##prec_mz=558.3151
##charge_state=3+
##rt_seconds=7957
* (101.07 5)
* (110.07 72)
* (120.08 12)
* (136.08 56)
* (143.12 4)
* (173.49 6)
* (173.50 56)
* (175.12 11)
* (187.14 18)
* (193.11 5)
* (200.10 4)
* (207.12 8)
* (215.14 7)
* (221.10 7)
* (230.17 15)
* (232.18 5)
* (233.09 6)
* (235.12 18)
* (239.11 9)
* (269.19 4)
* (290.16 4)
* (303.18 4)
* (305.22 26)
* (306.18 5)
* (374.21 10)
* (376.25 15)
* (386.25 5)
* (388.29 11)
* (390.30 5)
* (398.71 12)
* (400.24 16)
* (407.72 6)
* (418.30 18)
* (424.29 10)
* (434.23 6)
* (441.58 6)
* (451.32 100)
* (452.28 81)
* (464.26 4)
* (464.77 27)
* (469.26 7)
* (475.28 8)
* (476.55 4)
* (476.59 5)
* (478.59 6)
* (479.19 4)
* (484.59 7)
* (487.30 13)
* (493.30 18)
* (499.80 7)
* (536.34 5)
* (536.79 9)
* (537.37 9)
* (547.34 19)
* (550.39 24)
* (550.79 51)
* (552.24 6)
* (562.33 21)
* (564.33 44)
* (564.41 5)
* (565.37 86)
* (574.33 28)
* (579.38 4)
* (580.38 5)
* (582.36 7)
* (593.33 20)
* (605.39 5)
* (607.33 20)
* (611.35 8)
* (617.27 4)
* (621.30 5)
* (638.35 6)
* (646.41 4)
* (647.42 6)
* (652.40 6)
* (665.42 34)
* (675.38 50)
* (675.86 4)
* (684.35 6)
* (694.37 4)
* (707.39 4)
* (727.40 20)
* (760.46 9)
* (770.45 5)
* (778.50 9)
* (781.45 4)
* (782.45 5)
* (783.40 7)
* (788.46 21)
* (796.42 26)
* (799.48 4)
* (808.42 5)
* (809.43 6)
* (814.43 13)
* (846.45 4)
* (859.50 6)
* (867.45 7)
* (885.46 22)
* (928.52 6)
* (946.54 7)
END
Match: (tmtpro)-STAYSALTSIAQR (good, 90%)
Mods: a TMTpro tag on the N-terminus | Molecular formula: C66[13C]7H122N18[15N]2O24 | Matched intensity: 30% | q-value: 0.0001 | From protein: Cytosolic Fe-S cluster assembly factor NUBP2 (Nubp2, Q9R061) | Residues: 253-265 | Measured neutral mass: 1671.923 Da | Order not shown by the fragments: S1-T2
Peak assignments:
101.07  imm(Q)
136.08  imm(Y)
175.12  y1
303.18  y2
305.22  intact tag
374.21  y3
464.77  y9-H2O 2+
475.28  b2-H2O
487.30  y4
493.30  b2
536.34  a3
564.33  b3
574.33  y5
675.38  y6
727.40  b4
770.45  y7-H2O
788.46  y7
796.42  b5-H2O
814.43  b5
859.50  y8
867.45  b6-H2O
885.46  b6
928.52  y9-H2O
946.54  y9

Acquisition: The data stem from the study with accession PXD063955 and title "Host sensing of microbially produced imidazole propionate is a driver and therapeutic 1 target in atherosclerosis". The sample derives from Mus musculus. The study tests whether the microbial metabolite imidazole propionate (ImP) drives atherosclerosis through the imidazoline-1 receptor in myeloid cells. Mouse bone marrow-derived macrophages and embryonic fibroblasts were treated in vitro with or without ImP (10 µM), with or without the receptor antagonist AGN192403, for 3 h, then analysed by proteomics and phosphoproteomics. The enzyme used for digestion was trypsin. Instrument: Orbitrap Fusion, HCD.